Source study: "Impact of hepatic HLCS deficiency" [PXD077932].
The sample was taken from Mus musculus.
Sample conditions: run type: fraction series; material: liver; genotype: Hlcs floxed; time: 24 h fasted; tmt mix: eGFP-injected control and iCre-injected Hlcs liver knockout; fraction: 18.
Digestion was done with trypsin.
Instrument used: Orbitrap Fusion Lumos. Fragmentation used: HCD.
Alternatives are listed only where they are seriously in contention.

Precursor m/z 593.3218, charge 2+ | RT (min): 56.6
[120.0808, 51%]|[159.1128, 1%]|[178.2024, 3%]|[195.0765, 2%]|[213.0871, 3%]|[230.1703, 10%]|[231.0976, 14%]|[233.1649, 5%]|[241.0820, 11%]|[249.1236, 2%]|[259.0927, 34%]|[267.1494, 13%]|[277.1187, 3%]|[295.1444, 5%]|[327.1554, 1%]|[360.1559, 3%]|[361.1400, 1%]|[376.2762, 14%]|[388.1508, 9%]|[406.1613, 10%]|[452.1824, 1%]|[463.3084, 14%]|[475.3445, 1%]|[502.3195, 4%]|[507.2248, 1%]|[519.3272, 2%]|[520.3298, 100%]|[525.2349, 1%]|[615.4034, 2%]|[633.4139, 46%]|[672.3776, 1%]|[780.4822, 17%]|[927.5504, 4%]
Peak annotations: 376.28 = y1, 463.31 = y2, 520.33 = y3, 633.41 = y4, 780.48 = y5, 927.55 = y6, 259.09 = b2, 406.16 = b3, 502.32 = y3-H2O, 615.40 = y4-H2O, 241.08 = b2-H2O, 388.15 = b3-H2O, 231.10 = a2, 249.12 = internal EF-CO, 267.15 = internal FF-CO, 277.12 = internal EF, 295.14 = internal FF, 120.08 = imm(F), 230.17 = tag ion
Best hit: EEFFIGSK(+229.16) [99%]
Chemical formula: C53[13C]4H85N10[15N]O16; Calculated mass: 1184.6280 Da; Cleavages seen: 6 of 7; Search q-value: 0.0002; From protein: Ceruloplasmin (Cp, Q61147); Position in protein: 766-773; Observed mass: 1184.629 Da